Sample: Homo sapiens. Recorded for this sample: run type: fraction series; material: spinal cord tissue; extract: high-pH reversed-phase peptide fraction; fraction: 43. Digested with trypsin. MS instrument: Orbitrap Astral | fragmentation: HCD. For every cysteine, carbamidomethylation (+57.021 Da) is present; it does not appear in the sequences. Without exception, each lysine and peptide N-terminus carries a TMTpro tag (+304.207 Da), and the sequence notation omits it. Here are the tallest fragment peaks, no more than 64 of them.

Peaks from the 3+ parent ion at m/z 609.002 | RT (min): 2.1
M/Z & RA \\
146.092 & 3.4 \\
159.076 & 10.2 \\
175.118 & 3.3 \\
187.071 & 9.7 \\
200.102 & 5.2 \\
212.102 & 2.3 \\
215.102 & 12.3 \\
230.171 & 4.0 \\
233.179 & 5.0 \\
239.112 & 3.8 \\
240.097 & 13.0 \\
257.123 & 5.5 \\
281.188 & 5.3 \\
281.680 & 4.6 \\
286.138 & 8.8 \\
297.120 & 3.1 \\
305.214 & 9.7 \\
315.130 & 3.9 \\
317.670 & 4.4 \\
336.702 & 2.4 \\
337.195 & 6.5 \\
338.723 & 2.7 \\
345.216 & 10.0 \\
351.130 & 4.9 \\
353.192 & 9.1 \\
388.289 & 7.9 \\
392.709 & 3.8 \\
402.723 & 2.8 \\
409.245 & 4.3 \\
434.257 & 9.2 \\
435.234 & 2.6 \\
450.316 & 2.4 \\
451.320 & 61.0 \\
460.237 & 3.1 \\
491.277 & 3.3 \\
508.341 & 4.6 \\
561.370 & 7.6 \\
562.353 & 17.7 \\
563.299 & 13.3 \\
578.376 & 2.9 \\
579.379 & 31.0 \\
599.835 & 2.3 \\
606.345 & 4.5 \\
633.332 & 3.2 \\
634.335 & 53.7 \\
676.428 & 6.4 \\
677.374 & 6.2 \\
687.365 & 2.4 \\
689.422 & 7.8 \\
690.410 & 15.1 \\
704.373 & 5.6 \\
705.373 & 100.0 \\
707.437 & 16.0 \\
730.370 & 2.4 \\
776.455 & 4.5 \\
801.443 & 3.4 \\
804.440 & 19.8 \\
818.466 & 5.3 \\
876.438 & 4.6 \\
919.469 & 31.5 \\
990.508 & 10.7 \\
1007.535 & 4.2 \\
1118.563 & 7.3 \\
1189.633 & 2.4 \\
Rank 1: EEAAVDAQQQK
Estimated confidence: 99%
Alternatives: n/a
Molecular formula: C65[13C]14H131N17[15N]4O27
Calculated monoisotopic mass: 1823.9874 Da
Cleavages seen: 10 of 10
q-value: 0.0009
Neutral mass: 1823.984 Da
Residues the ladder does not order: none
Fragment annotation:
internal DA-CO: 159.08
internal DA: 187.07
internal AQ: 200.10
internal VD: 215.10
internal QQ: 257.12
y2-NH3 2+: 281.68
internal AVD: 286.14
intact tag: 305.21
internal DAQ: 315.13
b1: 434.26
y1: 451.32
y2-H2O: 561.37
y2-NH3: 562.35
b2: 563.30
y2: 579.38
a3: 606.35
b3: 634.34
a4: 677.37
b4-H2O: 687.37
y3-H2O: 689.42
y3-NH3: 690.41
b4: 705.37
y3: 707.44
b5: 804.44
y4-NH3: 818.47
b6: 919.47
b7: 990.51
b8: 1118.56